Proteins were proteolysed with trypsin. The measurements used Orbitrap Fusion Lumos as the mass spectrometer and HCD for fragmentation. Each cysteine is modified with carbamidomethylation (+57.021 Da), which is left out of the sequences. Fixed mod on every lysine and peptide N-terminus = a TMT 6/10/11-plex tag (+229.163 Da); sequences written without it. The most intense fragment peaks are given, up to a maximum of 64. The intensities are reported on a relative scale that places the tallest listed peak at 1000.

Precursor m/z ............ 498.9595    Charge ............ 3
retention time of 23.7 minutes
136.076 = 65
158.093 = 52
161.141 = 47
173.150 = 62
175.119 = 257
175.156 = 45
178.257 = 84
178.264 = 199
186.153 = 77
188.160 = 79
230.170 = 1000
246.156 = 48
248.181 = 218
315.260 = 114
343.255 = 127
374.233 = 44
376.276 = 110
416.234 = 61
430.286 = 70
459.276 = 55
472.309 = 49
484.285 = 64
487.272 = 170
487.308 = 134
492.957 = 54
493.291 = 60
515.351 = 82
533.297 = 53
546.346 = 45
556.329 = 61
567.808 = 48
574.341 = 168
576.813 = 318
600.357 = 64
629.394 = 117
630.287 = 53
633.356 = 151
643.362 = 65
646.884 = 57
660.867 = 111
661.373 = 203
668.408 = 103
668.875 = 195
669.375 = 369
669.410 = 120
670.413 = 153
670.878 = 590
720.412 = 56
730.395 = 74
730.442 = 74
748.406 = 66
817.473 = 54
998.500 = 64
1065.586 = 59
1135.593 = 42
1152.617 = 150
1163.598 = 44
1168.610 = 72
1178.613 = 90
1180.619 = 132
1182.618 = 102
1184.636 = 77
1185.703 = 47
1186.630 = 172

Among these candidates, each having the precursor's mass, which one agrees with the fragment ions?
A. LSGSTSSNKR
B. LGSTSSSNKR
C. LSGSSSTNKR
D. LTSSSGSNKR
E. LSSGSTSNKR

Answer: C
Per candidate, the matched b and y ions number 10 for A, 6 for B, 12 for C, 5 for D and 10 for E.

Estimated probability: 99%
Explained peaks: 175.119 is y1 | 374.233 is y4^2 | 1065.586 is y8 | 533.297 is y8^2 | 1152.617 is y9 | 576.813 is y9^2 | 343.255 is b1 | 430.286 is b2 | 487.308 is b3 | 574.341 is b4 | 661.373 is b5 | 748.406 is b6 | 158.093 is y1-NH3 | 515.351 is y2-NH3 | 629.394 is y3-NH3 | 730.442 is y4-NH3 | 817.473 is y5-NH3 | 1135.593 is y9-NH3 | 567.808 is y9-H2O^2 | 556.329 is b4-H2O | 643.362 is b5-H2O | 730.395 is b6-H2O | 315.260 is a1 | 546.346 is a4 | 720.412 is a6 | 492.957 is prec-H2O^3 | 230.170 is cleaved tag | 493.291 is prec-H2O^3+i